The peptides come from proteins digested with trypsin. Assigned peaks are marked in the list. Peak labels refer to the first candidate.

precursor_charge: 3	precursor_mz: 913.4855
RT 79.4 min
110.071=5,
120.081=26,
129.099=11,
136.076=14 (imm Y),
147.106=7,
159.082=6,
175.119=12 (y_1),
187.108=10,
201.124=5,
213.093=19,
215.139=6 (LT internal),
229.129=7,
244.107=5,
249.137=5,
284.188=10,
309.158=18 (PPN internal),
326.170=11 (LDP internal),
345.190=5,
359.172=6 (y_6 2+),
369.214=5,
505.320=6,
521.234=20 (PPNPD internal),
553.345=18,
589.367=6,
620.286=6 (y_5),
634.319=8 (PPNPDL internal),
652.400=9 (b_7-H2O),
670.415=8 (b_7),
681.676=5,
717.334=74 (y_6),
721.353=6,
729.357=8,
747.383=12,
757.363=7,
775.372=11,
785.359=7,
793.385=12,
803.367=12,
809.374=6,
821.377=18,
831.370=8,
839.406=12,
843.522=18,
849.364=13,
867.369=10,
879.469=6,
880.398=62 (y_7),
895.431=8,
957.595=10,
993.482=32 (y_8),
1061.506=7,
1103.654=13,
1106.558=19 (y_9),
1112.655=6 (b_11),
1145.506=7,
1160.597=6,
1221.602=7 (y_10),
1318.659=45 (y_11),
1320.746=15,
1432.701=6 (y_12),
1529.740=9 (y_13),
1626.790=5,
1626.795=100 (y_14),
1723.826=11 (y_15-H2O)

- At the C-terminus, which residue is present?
  It is arginine (R).

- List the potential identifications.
  LAVLTTALTLDPPNPDLIYPAMQDR (confidence 99%)

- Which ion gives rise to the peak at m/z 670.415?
  The peak at m/z 670.415 comes from b_7, that is, the first 7 residues (LAVLTTA), charge 1+.

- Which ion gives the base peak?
  m/z 1626.795: y_14, the last 14 residues (PPNPDLIYPAMQDR), charge 1+.

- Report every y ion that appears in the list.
  y1, y5, y6, y7, y8, y9, y10, y11, y12, y13 and y14.